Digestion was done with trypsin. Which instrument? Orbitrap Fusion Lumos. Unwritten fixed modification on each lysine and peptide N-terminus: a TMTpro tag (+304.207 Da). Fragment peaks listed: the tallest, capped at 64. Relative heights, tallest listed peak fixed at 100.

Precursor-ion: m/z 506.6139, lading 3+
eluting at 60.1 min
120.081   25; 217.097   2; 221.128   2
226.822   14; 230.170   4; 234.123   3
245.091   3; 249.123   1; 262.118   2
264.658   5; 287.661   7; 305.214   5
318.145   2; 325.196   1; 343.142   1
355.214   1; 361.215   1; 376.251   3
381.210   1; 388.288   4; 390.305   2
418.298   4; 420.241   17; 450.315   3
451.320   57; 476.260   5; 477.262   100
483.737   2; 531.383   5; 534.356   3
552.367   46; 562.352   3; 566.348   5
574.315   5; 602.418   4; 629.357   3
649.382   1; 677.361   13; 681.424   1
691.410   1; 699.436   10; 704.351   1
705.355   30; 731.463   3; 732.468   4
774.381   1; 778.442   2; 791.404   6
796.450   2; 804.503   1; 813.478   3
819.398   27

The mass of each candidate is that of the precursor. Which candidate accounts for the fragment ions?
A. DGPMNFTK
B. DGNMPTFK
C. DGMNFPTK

A
For the b and y ions, the match counts are 9 for A, 5 for B and 4 for C.

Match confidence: 0.99
Matched peaks: imm(F) at 120.081 | internal FT-28 at 221.128 | internal NF-28 at 234.123 | internal FT at 249.123 | internal NF at 262.118 | cleaved tag at 305.214 | internal PMN at 343.142 | b1 at 420.241 | y1 at 451.320 | b2 at 477.262 | y2-18 at 534.356 | y2 at 552.367 | b3 at 574.315 | a4 at 677.361 | y3-18 at 681.424 | y3 at 699.436 | b4 at 705.355 | a5 at 791.404 | y4-17 at 796.450 | y4 at 813.478 | b5 at 819.398